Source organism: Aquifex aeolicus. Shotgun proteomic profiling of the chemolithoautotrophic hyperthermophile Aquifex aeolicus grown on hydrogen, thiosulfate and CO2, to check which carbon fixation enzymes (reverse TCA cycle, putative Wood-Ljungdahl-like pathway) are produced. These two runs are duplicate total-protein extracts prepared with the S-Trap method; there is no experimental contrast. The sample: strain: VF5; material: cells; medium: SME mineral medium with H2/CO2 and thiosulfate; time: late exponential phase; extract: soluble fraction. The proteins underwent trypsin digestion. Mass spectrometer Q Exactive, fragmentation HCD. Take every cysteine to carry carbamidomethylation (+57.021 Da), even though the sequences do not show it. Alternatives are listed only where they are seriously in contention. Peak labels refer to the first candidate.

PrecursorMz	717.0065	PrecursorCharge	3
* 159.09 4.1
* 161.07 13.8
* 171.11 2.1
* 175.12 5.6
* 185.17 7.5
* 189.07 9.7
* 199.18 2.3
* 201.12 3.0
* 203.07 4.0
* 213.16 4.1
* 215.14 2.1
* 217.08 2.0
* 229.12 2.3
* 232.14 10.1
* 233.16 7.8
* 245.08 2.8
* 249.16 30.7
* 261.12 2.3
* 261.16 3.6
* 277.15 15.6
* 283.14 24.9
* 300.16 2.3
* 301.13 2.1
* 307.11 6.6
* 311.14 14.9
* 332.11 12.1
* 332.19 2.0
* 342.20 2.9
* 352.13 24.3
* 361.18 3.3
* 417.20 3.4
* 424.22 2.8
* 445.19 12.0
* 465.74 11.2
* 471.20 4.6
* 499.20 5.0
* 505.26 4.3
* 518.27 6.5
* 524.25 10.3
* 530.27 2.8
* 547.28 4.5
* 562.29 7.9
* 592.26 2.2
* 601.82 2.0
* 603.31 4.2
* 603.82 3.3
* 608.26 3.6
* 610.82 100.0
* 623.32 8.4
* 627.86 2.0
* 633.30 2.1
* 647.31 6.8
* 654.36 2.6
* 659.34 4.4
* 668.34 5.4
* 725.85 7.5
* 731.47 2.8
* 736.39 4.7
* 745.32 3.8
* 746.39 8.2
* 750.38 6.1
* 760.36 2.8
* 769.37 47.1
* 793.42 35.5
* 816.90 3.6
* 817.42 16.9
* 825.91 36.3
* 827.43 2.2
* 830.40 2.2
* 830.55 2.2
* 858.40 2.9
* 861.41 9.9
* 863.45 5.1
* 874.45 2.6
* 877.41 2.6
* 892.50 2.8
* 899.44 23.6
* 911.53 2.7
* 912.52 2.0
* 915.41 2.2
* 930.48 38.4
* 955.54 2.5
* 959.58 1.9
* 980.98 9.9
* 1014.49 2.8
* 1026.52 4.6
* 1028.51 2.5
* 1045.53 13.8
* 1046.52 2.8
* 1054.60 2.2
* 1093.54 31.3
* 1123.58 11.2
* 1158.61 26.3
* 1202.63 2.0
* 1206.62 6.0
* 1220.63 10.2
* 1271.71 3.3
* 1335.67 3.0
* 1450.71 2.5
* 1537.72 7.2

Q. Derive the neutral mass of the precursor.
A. 2147.998 Da, which is the difference m/z − 1.00728 multiplied by 3.

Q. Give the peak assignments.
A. a2 = 161.07, GL internal = 171.11, y1 = 175.12, b2 = 189.07, IS internal = 201.12, SD internal = 203.07, DE-CO internal = 217.08, y2 = 232.14, FI-CO internal = 233.16, DE internal = 245.08, IY-CO internal = 249.16, FI internal = 261.16, IY internal = 277.15, YF-CO internal = 283.14, YH internal = 301.13, YF internal = 311.14, SDE internal = 332.11, b3 = 352.13, y3 = 361.18, YFI internal = 424.22, ISDE internal = 445.19, y8++ = 465.74, b4 = 499.20, LVYE internal = 505.26, y4 = 524.25, y9++ = 547.28, y10++ = 603.82, y5 = 623.32, y11-H2O++ = 659.34, y11++ = 668.34, y12++ = 725.85, y6 = 736.39, y13-H2O++ = 760.36, y13++ = 769.37, y7 = 793.42, y14-H2O++ = 816.90, y14++ = 825.91, y15++ = 899.44, y8 = 930.48, y16++ = 980.98, y9 = 1093.54, y10 = 1206.62, y11 = 1335.67, y12 = 1450.71, y13 = 1537.72

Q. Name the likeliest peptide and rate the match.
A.
1. GMYFISDEIYHGLVYEGR (confident)
Likely co-fragmented peptide: VLPPYLFAELDR, charge 2, m/z 716.90; its peaks: b2 = 213.16, y5 = 603.31, y6 = 750.38, y8 = 1026.52, y9 = 1123.58, y10 = 1220.63